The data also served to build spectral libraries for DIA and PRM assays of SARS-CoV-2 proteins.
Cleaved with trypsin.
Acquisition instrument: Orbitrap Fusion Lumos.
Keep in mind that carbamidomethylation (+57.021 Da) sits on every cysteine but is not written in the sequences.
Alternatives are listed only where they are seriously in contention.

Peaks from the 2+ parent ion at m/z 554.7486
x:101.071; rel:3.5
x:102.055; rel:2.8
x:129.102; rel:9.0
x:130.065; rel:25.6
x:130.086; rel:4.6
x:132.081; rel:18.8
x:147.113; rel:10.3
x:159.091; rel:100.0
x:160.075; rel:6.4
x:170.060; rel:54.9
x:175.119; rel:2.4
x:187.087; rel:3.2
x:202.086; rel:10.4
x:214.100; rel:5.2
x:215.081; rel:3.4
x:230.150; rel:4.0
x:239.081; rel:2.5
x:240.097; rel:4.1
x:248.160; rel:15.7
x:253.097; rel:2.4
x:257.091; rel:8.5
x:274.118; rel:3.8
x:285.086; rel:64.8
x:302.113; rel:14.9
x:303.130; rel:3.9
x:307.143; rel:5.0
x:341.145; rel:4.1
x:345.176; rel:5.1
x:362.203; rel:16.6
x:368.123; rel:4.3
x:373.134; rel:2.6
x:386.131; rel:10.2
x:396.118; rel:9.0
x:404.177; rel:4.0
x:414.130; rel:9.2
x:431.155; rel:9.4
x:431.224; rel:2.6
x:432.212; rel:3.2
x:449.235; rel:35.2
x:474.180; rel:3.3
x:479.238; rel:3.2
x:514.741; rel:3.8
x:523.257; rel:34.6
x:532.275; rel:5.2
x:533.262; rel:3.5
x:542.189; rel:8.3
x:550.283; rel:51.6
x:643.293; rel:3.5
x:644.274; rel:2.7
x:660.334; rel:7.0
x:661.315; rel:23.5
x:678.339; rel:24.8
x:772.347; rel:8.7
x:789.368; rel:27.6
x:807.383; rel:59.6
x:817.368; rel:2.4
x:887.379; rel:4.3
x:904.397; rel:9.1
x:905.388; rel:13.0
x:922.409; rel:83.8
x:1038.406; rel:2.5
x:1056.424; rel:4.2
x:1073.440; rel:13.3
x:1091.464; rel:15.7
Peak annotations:
147.11: y1 +K
248.16: y2 +T
362.20: y3 +N
449.24: y4 +S
550.28: y5 +T
678.34: y6 +Q
807.38: y7 +E
922.41: y8 +D
302.11: b2 +WD
431.16: b3 +E
129.10: y1-H2O
130.09: y1-NH3
230.15: y2-H2O
345.18: y3-NH3
431.22: y4-H2O
432.21: y4-NH3
532.28: y5-H2O
660.33: y6-H2O
661.32: y6-NH3
789.37: y7-H2O
904.40: y8-H2O
905.39: y8-NH3
542.19: b4-NH3
274.12: a2
303.13: int TSN
373.13: int DEQ
404.18: int TSNT
474.18: int DEQT
101.07: imm. Q
102.06: imm. E
159.09: imm. W
Candidates:
1. WDEQTSNTK | 0.99
Modifications: none
Molecular formula: C46H69N13O19
Calculated mass: 1107.4833 Da
Precursor mass error: -0.6 ppm
Intensity explained: 61%
Backbone bonds with an ion: 8 of 8
Order taken from the database: none